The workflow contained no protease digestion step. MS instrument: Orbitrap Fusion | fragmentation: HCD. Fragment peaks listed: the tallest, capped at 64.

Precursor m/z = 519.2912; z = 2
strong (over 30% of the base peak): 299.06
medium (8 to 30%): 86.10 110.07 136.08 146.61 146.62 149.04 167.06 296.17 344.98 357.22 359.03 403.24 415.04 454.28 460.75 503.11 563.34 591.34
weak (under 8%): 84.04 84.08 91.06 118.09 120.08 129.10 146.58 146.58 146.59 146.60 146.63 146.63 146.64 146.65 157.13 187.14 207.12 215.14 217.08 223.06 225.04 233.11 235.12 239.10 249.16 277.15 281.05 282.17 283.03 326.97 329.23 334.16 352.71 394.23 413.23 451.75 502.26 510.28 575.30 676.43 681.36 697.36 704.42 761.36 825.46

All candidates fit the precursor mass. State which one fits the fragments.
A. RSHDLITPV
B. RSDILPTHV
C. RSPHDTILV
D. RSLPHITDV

D, sequence RSLPHITDV.

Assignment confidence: firm, 99%
Matched peaks:
* 118.09 = y1
* 233.11 = y2
* 334.16 = y3
* 681.36 = y6
* 357.22 = b3
* 454.28 = b4
* 591.34 = b5
* 296.17 = b5^2
* 704.42 = b6
* 352.71 = b6^2
* 403.24 = b7^2
* 460.75 = b8^2
* 394.23 = b7-18^2
* 451.75 = b8-18^2
* 329.23 = a3
* 563.34 = a5
* 676.43 = a6
* 510.28 = p-18^2
* 86.10 = imm. L/I
* 110.07 = imm. H